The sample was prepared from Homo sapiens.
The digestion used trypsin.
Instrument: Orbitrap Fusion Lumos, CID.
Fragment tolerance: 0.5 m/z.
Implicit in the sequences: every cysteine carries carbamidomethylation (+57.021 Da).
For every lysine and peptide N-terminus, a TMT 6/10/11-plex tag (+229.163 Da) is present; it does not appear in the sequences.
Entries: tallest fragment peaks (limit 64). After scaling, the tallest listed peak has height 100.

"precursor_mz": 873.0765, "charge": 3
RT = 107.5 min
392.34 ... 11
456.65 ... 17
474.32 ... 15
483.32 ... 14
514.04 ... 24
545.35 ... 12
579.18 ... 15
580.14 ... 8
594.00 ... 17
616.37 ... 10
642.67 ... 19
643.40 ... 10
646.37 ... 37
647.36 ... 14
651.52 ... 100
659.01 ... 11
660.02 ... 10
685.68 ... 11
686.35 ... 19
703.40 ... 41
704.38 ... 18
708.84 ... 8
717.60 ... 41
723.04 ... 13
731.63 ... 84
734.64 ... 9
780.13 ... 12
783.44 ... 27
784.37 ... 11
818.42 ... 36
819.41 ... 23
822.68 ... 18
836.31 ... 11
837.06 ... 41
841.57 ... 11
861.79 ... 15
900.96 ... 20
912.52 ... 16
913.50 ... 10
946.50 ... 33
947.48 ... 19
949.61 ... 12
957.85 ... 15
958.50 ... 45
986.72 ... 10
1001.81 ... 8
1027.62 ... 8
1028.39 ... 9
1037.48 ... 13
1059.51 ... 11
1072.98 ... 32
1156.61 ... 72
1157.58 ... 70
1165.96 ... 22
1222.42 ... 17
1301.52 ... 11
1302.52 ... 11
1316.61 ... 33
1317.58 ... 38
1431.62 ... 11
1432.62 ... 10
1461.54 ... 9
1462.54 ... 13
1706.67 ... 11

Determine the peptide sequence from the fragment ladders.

Neutral mass 2616.208 Da (precursor m/z 873.0765, 3+).

y ions read from the C-terminal end; the starting point is water plus a proton (19.018):
y ion 474.32: +455.30 = a stretch of undetermined residues
y ion 545.35: +71.03 = A
y ion 616.37: +71.02 = A
y ion 703.40: +87.03 = S
y ion 818.42: +115.02 = D
y ion 946.50: +128.08 = Q
y ion 1059.51: +113.01 = L/I
y ion 1156.61: +97.10 = P
y ion 1316.61: +160.00 = C(+57.02)
y ion 1431.62: +115.01 = D
From the last y ion up to MH+: 1185.59 = a stretch of undetermined residues

b series, reading in from the N-terminus, initial value a proton (1.007):
b ion 483.32: +482.31 = possibly P + R, after taking off the terminal +229.16
b ion 646.37: +163.05 = Y
b ion 783.44: +137.07 = H
b ion 912.52: +129.08 = E
b ion 1301.52: +389.00 = a stretch of undetermined residues
b ion 1461.54: +160.02 = C(+57.02)

Given the precursor mass, the b ion at 912.52 and the y ion at 1431.62 break bonds that are 274.08 apart: possibly C(+57.02) + N, or H + H

Reading, N- to C-terminus: {482.31}YHE{274.08}DCPLQDSAA{455.30} (unresolved stretches are given as masses). L = Leu or Ile.

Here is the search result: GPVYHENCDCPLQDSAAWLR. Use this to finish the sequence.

(+229.16)-GPV accounts for the 482.31 gap (calc. 482.306).
NC(+57.02) accounts for the 274.08 gap (calc. 274.074).
WLR accounts for the 455.30 gap (calc. 455.264).
The peptide's calculated mass is 2616.205 Da.

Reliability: 99%
Assignments:
y3 +WLR	474.32
y4 +A	545.35
y5 +A	616.37
y6 +S	703.40
y7 +D	818.42
y8 +Q	946.50
y9 +L	1059.51
y10 +P	1156.61
y10^2+	579.18
y11 +C	1316.61
y11^2+	659.01
y12 +D	1431.62
y16^2+	986.72
b3 +GPV	483.32
b4 +Y	646.37
b5 +H	783.44
b5^2+	392.34
b6 +E	912.52
b6^2+	456.65
b7^2+ +N	514.04
b8^2+ +C	594.00
b9 +D	1301.52
b9^2+	651.52
b10 +C	1461.54
b10^2+	731.63
b11^2+ +P	780.13
b12^2+ +L	836.31
b14^2+ +QD	957.85
b15^2+ +S	1001.81
b19^2+	1222.42
y6-NH3	686.35
y19^2+ or b18^2+	1165.96
b4 iso1	647.36
y6 iso1	704.38
b5 iso1	784.37
y7 iso1	819.41
b6 iso1	913.50
y8 iso1	947.48
b9 iso1	1302.52
y12 iso1	1432.62